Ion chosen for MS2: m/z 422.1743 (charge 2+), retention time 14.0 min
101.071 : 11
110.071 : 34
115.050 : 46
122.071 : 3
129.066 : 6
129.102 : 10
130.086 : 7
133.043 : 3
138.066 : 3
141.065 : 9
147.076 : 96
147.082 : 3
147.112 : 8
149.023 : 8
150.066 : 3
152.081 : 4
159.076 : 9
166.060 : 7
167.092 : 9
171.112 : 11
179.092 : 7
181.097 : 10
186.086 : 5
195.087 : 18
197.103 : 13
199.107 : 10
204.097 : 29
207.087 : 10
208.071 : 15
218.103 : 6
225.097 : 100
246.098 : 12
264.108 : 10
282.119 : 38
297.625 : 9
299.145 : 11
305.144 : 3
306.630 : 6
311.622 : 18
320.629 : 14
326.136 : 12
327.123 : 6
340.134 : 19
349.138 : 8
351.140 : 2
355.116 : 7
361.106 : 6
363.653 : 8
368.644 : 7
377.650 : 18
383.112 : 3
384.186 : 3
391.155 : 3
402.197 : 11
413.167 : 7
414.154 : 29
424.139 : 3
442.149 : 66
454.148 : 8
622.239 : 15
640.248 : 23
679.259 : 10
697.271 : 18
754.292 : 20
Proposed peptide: SHGC(cam)PTGGA
Confidence: very strong, 99%
Chemical formula: C32H50N12O13S; Mass error: -0.1 ppm; Explained intensity: 81%; Cleavages seen: 7 of 8; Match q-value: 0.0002; From protein: BMA-CCG-1, isoform a (bma-ccg-1, A0A0K0JR01); Residues: 226-234; Taxon: Brugia malayi; Neutral mass: 842.334 Da; Residues whose order the peaks leave open: S1-H2
Assigned peaks:
101.071 : 11 = none
110.071 : 34 = immonium H
115.050 : 46 = internal GG
122.071 : 3 = none
129.066 : 6 = y2-H2O
129.102 : 10 = none
130.086 : 7 = none
133.043 : 3 = immonium C(cam)
138.066 : 3 = none
141.065 : 9 = internal TG-H2O
147.076 : 96 = y2
147.082 : 3 = none
147.112 : 8 = none
149.023 : 8 = none
150.066 : 3 = none
152.081 : 4 = none
159.076 : 9 = internal TG
166.060 : 7 = none
167.092 : 9 = internal HG-CO
171.112 : 11 = internal PT-CO
179.092 : 7 = none
181.097 : 10 = internal PT-H2O
186.086 : 5 = y3-H2O
195.087 : 18 = internal HG
197.103 : 13 = a2
199.107 : 10 = internal PT
204.097 : 29 = y3
207.087 : 10 = b2-H2O
208.071 : 15 = none
218.103 : 6 = none
225.097 : 100 = b2
246.098 : 12 = none
264.108 : 10 = b3-H2O
282.119 : 38 = b3
297.625 : 9 = none
299.145 : 11 = none
305.144 : 3 = y4
306.630 : 6 = none
311.622 : 18 = b6-H2O²⁺
320.629 : 14 = b6²⁺
326.136 : 12 = none
327.123 : 6 = none
340.134 : 19 = b7-H2O²⁺
349.138 : 8 = b7²⁺
351.140 : 2 = none
355.116 : 7 = internal HGC(cam)
361.106 : 6 = none
363.653 : 8 = none
368.644 : 7 = b8-H2O²⁺
377.650 : 18 = b8²⁺
383.112 : 3 = none
384.186 : 3 = y5-H2O
391.155 : 3 = none
402.197 : 11 = y5
413.167 : 7 = precursor-H2O²⁺
414.154 : 29 = a4
424.139 : 3 = b4-H2O
442.149 : 66 = b4
454.148 : 8 = none
622.239 : 15 = b6-H2O
640.248 : 23 = b6
679.259 : 10 = b7-H2O
697.271 : 18 = b7
754.292 : 20 = b8

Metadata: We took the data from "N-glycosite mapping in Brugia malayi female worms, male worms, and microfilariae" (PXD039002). The sample is from Brugia malayi. The sample: material: whole worms; time: adult female; treatment: PNGase F deglycosylation in 18O water; extract: total tryptic peptides (no enrichment). Protein digestion was performed with trypsin. Precursors were fragmented using HCD; instrument: Q Exactive.